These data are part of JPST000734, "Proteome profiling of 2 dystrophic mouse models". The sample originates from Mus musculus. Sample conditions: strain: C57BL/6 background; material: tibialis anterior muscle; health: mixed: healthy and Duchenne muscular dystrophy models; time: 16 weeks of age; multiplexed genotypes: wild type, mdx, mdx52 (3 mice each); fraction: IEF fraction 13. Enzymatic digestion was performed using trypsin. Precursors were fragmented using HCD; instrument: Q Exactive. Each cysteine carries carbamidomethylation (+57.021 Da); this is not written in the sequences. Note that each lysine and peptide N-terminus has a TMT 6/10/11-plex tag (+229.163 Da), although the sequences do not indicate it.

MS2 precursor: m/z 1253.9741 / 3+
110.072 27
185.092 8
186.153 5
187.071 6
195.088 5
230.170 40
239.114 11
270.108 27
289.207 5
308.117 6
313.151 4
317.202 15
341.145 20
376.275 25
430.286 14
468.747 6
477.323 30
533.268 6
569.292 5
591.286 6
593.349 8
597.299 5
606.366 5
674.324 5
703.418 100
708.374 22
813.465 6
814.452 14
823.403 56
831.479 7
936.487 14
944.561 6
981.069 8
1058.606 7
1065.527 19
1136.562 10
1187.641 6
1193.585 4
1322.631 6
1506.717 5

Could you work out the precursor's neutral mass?
3758.900 Da, found by subtracting 1.00728 from the m/z and multiplying the difference by 3.

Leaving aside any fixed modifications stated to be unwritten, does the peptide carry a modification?
Negative.

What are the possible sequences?
1. SLYDDIEAGETTLPGDAIHTMIENLQPETK (99%)

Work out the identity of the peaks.
y1 +K at 376.275, y2 +T at 477.323, y3 +E at 606.366, y4 +P at 703.418, y5 +Q at 831.479, y6 +L at 944.561, y7 +N at 1058.606, y8 +E at 1187.641, b1 +S at 317.202, b2 +L at 430.286, b3 +Y at 593.349, b4 +D at 708.374, b5 +D at 823.403, b6 +I at 936.487, b7 +E at 1065.527, b8 +A at 1136.562, b9 +G at 1193.585, b10 +E at 1322.631, y5-H2O at 813.465, y5-NH3 at 814.452, b12-H2O at 1506.717, a1 at 289.207, int GE at 187.071, int HT at 239.114, int PGD at 270.108, int PGDA at 341.145, int PGDAIH at 591.286, imm(H) at 110.072, tag ion at 230.170

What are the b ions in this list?
b1, b2, b3, b4, b5, b6, b7, b8, b9 and b10.

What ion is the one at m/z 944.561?
m/z 944.561 represents y6, namely the last 6 residues (LQPETK), charge 1+.

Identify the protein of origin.
Collagen alpha-1(XII) chain (Col12a1, Q60847), residues 941 to 970.

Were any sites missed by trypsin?
The peptide contains none.